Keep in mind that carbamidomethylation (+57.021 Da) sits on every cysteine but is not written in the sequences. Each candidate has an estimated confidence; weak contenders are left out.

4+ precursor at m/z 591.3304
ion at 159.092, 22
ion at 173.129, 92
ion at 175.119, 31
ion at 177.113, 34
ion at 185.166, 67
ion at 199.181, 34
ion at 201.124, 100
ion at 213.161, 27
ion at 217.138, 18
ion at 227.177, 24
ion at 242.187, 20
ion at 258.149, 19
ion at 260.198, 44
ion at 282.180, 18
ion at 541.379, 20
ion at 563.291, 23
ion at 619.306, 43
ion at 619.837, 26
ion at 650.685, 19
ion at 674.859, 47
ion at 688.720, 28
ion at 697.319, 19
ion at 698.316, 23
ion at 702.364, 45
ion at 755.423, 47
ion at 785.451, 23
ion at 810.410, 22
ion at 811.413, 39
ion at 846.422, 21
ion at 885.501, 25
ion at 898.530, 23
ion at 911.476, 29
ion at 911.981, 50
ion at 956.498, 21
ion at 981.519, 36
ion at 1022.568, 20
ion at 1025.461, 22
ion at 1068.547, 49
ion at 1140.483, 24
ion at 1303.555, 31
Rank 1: VTVLKDELVQSQHEQSPAIIK
Confidence: 0.90
Calculated mass: 2361.2904 Da | Precursor error: +0.9 ppm | Matched intensity: 36%
Fragment annotation:
ion at 159.092, 22 <?>
ion at 173.129, 92 <a2>
ion at 175.119, 31 <?>
ion at 177.113, 34 <?>
ion at 185.166, 67 <?>
ion at 199.181, 34 <?>
ion at 201.124, 100 <b2>
ion at 213.161, 27 <?>
ion at 217.138, 18 <?>
ion at 227.177, 24 <?>
ion at 242.187, 20 <y2-18>
ion at 258.149, 19 <?>
ion at 260.198, 44 <y2>
ion at 282.180, 18 <b3-18>
ion at 541.379, 20 <b5>
ion at 563.291, 23 <?>
ion at 619.306, 43 <?>
ion at 619.837, 26 <?>
ion at 650.685, 19 <y17^3>
ion at 674.859, 47 <?>
ion at 688.720, 28 <?>
ion at 697.319, 19 <?>
ion at 698.316, 23 <?>
ion at 702.364, 45 <?>
ion at 755.423, 47 <?>
ion at 785.451, 23 <b7>
ion at 810.410, 22 <?>
ion at 811.413, 39 <?>
ion at 846.422, 21 <?>
ion at 885.501, 25 <y8>
ion at 898.530, 23 <b8>
ion at 911.476, 29 <b16^2>
ion at 911.981, 50 <b16^2 13C>
ion at 956.498, 21 <?>
ion at 981.519, 36 <?>
ion at 1022.568, 20 <y9>
ion at 1025.461, 22 <?>
ion at 1068.547, 49 <?>
ion at 1140.483, 24 <?>
ion at 1303.555, 31 <?>

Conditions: Sample conditions: organism: Pseudodiploria clivosa; material: coral nubbin (tissue with skeleton). Proteins were cut into peptides with trypsin. The instrument was Orbitrap Fusion Lumos.